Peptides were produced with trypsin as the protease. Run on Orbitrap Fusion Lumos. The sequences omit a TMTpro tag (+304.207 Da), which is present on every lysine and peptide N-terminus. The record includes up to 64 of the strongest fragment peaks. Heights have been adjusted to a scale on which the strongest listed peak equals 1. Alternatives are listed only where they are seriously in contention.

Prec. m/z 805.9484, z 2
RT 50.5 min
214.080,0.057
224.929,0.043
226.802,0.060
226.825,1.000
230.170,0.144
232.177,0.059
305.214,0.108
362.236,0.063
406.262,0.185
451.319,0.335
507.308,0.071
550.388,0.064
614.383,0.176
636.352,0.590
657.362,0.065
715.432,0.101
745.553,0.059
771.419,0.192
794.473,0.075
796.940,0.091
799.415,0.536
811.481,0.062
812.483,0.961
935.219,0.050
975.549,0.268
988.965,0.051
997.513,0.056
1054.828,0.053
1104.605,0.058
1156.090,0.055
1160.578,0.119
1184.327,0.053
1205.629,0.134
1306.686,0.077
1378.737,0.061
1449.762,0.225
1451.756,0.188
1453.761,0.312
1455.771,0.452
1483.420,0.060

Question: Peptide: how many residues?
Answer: The peptide is 8 residues long.

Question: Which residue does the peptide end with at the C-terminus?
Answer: Lysine (K).

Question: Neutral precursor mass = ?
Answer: It is 1609.882 Da, since (m/z − 1.00728) × 2 gives that value.

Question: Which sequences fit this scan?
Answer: {"TTEYPTYK": "99%"}

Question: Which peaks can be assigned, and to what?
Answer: cleaved tag = 305.214; b1 = 406.262; y1 = 451.319; b2 = 507.308; y2 = 614.383; b3 = 636.352; y3 = 715.432; a4 = 771.419; y4-18 = 794.473; prec-18(2+) = 796.940; b4 = 799.415; y4 = 812.483; y5 = 975.549; b6 = 997.513; b7 = 1160.578; y7 = 1205.629

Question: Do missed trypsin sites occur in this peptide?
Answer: Zero.

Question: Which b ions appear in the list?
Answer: b1, b2, b3, b4, b6 and b7.